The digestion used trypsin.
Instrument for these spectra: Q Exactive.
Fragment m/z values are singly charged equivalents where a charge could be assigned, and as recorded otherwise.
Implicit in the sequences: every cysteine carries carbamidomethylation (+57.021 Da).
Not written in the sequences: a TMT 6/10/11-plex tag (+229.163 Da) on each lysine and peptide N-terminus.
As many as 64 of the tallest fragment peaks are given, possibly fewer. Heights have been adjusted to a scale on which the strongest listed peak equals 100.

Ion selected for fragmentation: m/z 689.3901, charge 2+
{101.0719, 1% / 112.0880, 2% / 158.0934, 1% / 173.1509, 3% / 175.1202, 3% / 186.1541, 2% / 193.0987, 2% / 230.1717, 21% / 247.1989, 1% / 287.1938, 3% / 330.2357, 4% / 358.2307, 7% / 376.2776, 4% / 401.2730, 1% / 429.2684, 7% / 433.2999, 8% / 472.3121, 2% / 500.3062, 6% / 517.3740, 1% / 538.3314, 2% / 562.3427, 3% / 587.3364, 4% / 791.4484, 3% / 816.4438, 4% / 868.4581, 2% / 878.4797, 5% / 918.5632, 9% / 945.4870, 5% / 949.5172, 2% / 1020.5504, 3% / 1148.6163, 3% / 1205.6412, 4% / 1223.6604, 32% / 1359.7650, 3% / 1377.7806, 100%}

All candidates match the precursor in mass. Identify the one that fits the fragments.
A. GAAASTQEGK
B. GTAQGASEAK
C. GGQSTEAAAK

A
Matched fragment ions of the b and y series: 14 for A, 4 for B and 2 for C.

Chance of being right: 99%
Fragment annotation: Q immonium at 101.0719, intact tag at 230.1717, b1 at 287.1938, a2 at 330.2357, b2 at 358.2307, y1 at 376.2776, a3 at 401.2730, b3 at 429.2684, y2 at 433.2999, a4 at 472.3121, b4 at 500.3062, y3 at 562.3427, b5 at 587.3364, y5 at 791.4484, b7 at 816.4438, y6 at 878.4797, b8 at 945.4870, y7 at 949.5172, y8 at 1020.5504, precursor at 1377.7806